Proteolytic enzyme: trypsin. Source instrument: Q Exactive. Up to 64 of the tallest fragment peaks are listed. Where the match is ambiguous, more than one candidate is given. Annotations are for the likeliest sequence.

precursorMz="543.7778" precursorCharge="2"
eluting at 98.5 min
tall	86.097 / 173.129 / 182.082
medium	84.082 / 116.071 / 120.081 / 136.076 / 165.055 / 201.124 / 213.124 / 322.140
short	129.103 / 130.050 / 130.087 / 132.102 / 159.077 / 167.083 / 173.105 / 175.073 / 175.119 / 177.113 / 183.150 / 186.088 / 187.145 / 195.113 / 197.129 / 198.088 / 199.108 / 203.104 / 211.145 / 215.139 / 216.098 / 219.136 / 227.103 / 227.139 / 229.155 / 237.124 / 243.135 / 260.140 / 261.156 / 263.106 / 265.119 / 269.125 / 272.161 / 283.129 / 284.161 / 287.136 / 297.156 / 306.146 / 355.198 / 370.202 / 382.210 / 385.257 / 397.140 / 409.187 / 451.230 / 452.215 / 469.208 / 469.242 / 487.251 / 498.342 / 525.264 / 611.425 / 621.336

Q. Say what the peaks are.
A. y1 = 182.08, y2 = 283.13, b2 = 201.12, b3 = 272.16, b5 = 487.25, y2-H2O = 265.12, y3-H2O = 322.14, y4-H2O = 469.21, b5-H2O = 469.24, a2 = 173.13, internal GT = 159.08, internal AN = 186.09, internal TI-CO = 187.15, internal TI-H2O = 197.13, internal NT-H2O = 198.09, internal TI = 215.14, internal NT = 216.10, internal ANT-H2O = 269.13, internal ANT = 287.14, internal FGT = 306.15, immonium L/I = 86.10, immonium F = 120.08, immonium Y = 136.08

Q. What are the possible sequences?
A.
1. SLANTIFGTY (very strong)

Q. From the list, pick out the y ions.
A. y1 and y2.

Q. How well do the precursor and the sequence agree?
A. The calculated m/z is 543.7769, so the error is +1.6 ppm.

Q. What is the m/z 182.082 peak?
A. The ion at m/z 182.082 is y1, corresponding to the last residue (Y), charge 1+.

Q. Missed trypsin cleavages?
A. It has none.